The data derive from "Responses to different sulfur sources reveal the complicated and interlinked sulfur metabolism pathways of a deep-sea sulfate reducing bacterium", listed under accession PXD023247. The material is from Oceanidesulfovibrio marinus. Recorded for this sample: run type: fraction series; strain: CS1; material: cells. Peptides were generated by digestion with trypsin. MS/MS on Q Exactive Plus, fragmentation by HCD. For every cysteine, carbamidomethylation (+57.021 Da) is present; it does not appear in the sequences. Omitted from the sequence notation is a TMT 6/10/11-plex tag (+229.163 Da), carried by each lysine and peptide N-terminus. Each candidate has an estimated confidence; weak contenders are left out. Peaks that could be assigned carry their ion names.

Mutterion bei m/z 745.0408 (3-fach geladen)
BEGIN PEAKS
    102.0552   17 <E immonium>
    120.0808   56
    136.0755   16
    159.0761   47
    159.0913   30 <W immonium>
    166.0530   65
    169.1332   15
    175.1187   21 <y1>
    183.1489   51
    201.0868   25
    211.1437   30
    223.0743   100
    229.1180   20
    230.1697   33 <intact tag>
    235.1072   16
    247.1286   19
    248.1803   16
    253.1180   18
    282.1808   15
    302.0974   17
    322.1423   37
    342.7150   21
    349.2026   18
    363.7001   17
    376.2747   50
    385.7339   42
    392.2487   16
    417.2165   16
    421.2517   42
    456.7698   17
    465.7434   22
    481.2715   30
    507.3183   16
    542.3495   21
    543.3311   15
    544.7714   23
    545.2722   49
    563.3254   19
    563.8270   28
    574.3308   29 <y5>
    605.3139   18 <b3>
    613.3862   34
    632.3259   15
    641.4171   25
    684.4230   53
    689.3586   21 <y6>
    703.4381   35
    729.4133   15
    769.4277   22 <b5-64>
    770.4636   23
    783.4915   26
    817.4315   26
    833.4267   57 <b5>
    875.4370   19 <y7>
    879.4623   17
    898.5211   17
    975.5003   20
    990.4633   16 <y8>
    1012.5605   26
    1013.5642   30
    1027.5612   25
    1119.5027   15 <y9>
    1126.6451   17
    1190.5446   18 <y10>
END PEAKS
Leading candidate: VEM[Oxidation]LDPLAEDWDANLTR [fairly confident]
Mods: oxidation on M3